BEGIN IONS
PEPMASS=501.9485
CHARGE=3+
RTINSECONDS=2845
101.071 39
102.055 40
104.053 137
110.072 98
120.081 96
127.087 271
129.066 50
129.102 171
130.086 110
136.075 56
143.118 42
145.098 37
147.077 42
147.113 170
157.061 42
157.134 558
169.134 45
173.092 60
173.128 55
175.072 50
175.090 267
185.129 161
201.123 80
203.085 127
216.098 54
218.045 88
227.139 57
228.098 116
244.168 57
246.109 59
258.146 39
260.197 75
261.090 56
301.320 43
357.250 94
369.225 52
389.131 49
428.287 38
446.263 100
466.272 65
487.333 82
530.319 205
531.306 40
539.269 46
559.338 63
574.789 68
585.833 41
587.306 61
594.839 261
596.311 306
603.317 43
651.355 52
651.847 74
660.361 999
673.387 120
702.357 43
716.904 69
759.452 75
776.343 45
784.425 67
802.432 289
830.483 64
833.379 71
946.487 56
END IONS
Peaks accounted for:
- 147.113: y1
- 487.333: y4
- 244.168: y4(2+)
- 530.319: y9(2+)
- 594.839: y10(2+)
- 660.361: y11(2+)
- 716.904: y12(2+)
- 185.129: b2
- 129.102: y1-H2O
- 130.086: y1-NH3
- 585.833: y10-H2O(2+)
- 651.355: y11-H2O(2+)
- 651.847: y11-NH3(2+)
- 157.134: a2
- 261.090: ME internal
- 102.055: imm(E)
- 104.053: imm(M)
Likeliest peptide: ALMELRSTDALRK
Confidence: very high, 99%
Could also be: none close
PTMs: none; Calculated mass: 1502.8239 Da; Matched intensity: 46%; Cleavages seen: 6 of 12; Source protein: Plasma membrane calcium-transporting ATPase 1 (Atp2b1, G5E829); Location: 36-48; Species: Mus musculus; Neutral mass: 1502.824 Da; Stretches of unproven order: L5-D9, A10-R12

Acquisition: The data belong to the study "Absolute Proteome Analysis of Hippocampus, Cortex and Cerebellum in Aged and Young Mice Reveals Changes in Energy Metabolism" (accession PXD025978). Material from Mus musculus was analysed. Experimental condition: strain: C57BL/10J; extract: SDS lysate, MED FASP LysC and trypsin digest. Digestion was done with trypsin. These are HCD spectra acquired on Q Exactive HF.